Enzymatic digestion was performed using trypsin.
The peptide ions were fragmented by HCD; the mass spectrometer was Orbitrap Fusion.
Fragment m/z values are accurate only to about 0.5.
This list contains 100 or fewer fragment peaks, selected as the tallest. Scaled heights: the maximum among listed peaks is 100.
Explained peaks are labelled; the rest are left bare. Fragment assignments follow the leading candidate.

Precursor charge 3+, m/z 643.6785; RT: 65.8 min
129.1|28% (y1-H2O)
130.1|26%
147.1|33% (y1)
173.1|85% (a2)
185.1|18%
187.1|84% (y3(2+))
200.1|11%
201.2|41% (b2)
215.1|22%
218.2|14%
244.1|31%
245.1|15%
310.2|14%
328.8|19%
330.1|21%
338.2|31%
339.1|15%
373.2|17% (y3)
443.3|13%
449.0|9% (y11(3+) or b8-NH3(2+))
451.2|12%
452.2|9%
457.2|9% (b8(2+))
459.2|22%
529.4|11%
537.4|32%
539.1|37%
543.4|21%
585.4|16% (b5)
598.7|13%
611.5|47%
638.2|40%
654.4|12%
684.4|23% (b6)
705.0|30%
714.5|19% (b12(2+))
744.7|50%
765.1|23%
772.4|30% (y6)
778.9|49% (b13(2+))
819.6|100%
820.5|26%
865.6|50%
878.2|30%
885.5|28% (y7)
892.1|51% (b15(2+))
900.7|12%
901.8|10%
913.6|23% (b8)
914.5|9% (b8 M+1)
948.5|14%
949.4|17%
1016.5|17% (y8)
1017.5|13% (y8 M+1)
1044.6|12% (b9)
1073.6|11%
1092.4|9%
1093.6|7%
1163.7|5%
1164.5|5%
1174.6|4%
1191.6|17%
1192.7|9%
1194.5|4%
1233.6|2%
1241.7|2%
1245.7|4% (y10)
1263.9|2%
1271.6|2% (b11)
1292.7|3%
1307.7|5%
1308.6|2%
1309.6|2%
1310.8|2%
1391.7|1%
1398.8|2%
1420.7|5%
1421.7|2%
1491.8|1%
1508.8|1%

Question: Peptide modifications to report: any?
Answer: No modification to report.

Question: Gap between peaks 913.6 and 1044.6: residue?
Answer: They sit 131.0 apart, and that matches methionine (M) (residue mass 131.0).

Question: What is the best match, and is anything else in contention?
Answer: SIRDLVTQMINREPEK (secure)

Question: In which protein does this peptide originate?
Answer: Phosphoinositide 3-kinase regulatory subunit 4 (Pik3r4, Q8VD65), residues 285 to 300.

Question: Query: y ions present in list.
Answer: y1, y3, y6, y7, y8 and y10.

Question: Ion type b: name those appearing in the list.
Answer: b2, b5, b6, b8, b9, b11, b12, b13 and b15.

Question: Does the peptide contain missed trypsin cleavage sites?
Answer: Missed cleavages: 2; C-terminal to R3 and R12.